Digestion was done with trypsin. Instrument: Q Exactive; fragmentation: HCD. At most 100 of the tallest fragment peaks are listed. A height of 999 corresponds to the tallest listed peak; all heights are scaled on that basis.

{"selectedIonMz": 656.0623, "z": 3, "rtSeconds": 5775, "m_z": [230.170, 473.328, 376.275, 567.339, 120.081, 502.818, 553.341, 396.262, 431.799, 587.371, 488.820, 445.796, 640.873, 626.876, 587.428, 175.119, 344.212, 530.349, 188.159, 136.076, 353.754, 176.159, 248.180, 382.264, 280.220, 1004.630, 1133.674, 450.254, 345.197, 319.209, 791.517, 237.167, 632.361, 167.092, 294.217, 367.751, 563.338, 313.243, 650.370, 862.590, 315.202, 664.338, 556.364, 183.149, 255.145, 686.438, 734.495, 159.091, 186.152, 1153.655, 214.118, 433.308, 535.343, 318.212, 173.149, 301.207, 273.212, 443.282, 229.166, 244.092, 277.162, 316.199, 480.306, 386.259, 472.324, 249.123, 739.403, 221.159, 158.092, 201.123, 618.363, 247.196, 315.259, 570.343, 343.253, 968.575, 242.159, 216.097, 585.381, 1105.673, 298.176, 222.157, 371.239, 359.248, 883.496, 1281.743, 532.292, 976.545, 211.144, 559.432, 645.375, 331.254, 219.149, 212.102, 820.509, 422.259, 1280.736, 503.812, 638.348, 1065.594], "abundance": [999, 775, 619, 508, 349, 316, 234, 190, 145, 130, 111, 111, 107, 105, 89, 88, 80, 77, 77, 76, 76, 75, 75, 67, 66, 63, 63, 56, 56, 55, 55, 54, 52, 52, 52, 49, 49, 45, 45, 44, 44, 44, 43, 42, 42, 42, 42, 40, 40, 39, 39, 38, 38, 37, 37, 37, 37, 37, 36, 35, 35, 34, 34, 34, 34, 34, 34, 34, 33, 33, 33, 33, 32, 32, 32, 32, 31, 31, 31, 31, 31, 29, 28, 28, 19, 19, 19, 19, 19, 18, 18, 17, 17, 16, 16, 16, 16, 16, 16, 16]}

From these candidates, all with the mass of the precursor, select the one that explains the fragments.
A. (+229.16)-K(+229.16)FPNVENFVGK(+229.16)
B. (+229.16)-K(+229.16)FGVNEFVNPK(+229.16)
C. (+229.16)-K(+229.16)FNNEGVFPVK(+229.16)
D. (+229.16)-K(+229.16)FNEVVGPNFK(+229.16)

Answer: B
Counting the matched b and y ions gives 5 for A, 18 for B, 5 for C and 5 for D.

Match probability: 99%
Matched peaks: 376.275 -> y1 | 473.328 -> y2 | 237.167 -> y2++ | 587.371 -> y3 | 686.438 -> y4 | 587.428 -> b1 | 294.217 -> b1++ | 734.495 -> b2 | 367.751 -> b2++ | 791.517 -> b3 | 396.262 -> b3++ | 445.796 -> b4++ | 1004.630 -> b5 | 502.818 -> b5++ | 1133.674 -> b6 | 567.339 -> b6++ | 1280.736 -> b7 | 640.873 -> b7++ | 359.248 -> y1-NH3 | 570.343 -> y3-NH3 | 632.361 -> b7-NH3++ | 559.432 -> a1 | 1105.673 -> a6 | 212.102 -> int. NP | 214.118 -> int. VN | 216.097 -> int. NE-CO | 244.092 -> int. NE | 120.081 -> imm(F) | 230.170 -> intact tag | 1281.743 -> b7 iso1